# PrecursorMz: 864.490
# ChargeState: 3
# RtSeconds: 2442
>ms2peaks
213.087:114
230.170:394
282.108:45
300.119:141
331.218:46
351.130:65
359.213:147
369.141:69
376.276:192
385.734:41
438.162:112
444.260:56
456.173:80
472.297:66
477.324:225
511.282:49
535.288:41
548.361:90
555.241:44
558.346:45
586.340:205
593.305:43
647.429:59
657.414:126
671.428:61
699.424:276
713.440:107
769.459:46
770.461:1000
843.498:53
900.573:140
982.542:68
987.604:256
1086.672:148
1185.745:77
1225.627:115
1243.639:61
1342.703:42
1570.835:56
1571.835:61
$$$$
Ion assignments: 213.087 = int. PD; 230.170 = whole tag; 282.108 = int. PDS-H2O; 300.119 = int. PDS; 331.218 = a1; 359.213 = b1; 376.276 = y1; 472.297 = b2; 477.324 = y2; 548.361 = y3; 558.346 = a3; 586.340 = b3; 647.429 = y4; 671.428 = a4; 699.424 = b4; 770.461 = b5; 900.573 = y7-CH4SO; 982.542 = b7; 987.604 = y8-CH4SO; 1086.672 = y9-CH4SO; 1185.745 = y10-CH4SO; 1225.627 = b10-H2O; 1243.639 = b10; 1342.703 = b11
Candidates, best first:
* (+229.16)-EINLAPDSSSVVVSGLM(+15.99)VATK(+229.16): 90%
Modified residues: a TMT 6/10/11-plex tag on the N-terminus, oxidation on M17 and a TMT 6/10/11-plex tag on K21
Formula: C107[13C]8H197N25[15N]2O37S
Monoisotopic mass: 2590.4293 Da
Intensity explained: 79%
Backbone bonds with an ion: 12 of 20
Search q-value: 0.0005
Protein match: Fibronectin (FN1, P02751)
Taxon: Homo sapiens

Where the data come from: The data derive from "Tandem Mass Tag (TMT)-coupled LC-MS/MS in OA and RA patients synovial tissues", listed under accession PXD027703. Source organism: Homo sapiens. Sample conditions: run type: fraction series; material: synovial tissue; mixed groups: rheumatoid arthritis pools and osteoarthritis pools; extract: high pH reversed-phase peptide fraction. Digestion: trypsin. Acquired on Q Exactive with HCD.